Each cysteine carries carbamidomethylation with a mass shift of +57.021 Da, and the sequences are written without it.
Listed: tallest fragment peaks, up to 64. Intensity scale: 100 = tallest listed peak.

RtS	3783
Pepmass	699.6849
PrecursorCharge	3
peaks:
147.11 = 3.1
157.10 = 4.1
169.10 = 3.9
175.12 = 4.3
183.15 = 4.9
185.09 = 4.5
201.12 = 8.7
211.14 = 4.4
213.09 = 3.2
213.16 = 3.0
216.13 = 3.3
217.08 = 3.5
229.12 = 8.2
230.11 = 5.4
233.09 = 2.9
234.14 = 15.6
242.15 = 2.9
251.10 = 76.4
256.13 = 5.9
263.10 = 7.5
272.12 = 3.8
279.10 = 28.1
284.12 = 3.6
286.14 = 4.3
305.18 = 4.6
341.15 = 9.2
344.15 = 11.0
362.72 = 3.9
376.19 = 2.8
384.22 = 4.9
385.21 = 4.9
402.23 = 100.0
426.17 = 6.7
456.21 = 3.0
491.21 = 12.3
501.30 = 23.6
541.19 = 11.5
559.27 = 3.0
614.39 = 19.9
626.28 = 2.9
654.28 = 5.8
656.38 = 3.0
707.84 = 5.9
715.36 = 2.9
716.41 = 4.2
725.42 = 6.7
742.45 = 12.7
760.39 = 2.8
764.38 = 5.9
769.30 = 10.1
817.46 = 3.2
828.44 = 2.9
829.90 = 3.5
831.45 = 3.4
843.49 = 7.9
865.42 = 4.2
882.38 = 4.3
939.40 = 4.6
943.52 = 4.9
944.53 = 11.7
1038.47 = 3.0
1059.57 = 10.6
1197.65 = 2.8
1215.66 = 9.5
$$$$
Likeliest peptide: DYFDLDIGVDTTQIVPASK - very strong, 99%
Formula: C94H145N21O33
Precursor mass error: +0.7 ppm
Share of listed intensity explained: 84%
Order taken from the database: D1-Y2
Explained peaks: 147.11 -> y1, 157.10 -> internal GV, 169.10 -> internal PA, 201.12 -> internal DL-28, 213.16 -> internal IV, 216.13 -> y2-18, 217.08 -> internal DT, 229.12 -> internal DL, 230.11 -> internal TQ, 234.14 -> y2, 242.15 -> y5-18^2, 251.10 -> a2, 256.13 -> internal PAS, 263.10 -> internal FD, 272.12 -> internal GVD, 279.10 -> b2, 286.14 -> internal DIG, 305.18 -> y3, 344.15 -> internal DLD, 362.72 -> y7-18^2, 376.19 -> internal FDL, 384.22 -> y4-18, 385.21 -> y4-17, 402.23 -> y4, 426.17 -> b3, 491.21 -> internal FDLD, 501.30 -> y5, 541.19 -> b4, 614.39 -> y6, 626.28 -> a5, 654.28 -> b5, 725.42 -> y7-17, 742.45 -> y7, 769.30 -> b6, 843.49 -> y8, 882.38 -> b7, 939.40 -> b8, 944.53 -> y9, 1038.47 -> b9, 1059.57 -> y10, 1197.65 -> y12-18, 1215.66 -> y12

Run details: Taxonomy: Cupriavidus necator H16. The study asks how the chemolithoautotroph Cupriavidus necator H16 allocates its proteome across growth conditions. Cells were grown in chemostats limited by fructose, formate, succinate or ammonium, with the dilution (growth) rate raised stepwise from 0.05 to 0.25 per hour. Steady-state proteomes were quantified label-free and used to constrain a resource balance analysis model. Conditions of this sample: strain: H16 (DSM 428); genome: GCA_000009285.2; material: whole cells; setting: chemostat steady state; medium: minimal medium, ammonium limitation (fructose carbon source); dilution rate: 0.20 per hour. Proteins were proteolysed with trypsin. The mass spectrometer used was Q Exactive HF, with HCD as the fragmentation method.